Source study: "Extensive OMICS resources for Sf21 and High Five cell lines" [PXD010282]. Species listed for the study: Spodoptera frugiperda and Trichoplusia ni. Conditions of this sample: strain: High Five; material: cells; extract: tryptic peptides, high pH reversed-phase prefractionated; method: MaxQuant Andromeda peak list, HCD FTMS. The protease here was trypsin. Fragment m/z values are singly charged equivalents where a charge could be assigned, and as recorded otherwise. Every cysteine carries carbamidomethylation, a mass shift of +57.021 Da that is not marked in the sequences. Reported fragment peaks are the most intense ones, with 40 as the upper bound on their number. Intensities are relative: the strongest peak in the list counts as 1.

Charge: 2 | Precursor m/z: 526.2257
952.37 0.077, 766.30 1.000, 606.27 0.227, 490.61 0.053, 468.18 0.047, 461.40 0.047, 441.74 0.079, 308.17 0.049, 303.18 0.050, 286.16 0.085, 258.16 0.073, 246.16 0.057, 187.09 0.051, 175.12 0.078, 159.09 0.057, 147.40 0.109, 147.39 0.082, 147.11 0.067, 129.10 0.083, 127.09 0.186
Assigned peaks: y6 766.30, y5 606.27, b2 286.16, y1 175.12, y7 952.37, a2 258.16, y2 246.16, imm W 159.09, y7-NH3++ 468.18
Likeliest peptide: VWCCAEAR
Posterior probability: 0.99
Alternative assignments: nothing close
PTMs: only the fixed ones
Monoisotopic mass: 1050.4375 Da
Intensity explained: 66%
Organism: Trichoplusia ni
Order not shown by the fragments: C4-E6